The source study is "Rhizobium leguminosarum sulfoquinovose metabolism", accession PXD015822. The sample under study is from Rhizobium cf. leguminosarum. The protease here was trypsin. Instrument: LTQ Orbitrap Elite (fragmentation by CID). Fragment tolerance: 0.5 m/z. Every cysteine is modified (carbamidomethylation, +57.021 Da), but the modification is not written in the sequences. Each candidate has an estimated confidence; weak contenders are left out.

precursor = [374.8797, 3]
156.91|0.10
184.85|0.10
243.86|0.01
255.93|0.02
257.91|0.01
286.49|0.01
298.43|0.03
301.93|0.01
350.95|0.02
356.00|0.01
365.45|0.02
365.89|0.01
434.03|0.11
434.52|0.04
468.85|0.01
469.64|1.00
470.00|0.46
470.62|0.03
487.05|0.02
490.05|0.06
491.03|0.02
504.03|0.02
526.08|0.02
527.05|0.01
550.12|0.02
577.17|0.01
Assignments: [(298.43, "y5^2"), (434.03, "y8^2"), (469.64, "y9^2"), (184.85, "b2"), (156.91, "a2 or b4^2")]
Putative peptide: ALAGVDVHVNK, 99%
Mods: none | Molecular formula: C49H83N15O15 | Precursor mass error: -1.8 ppm | Backbone bonds with an ion: 3 of 10 | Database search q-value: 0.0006 | Precursor neutral mass: 1121.617 Da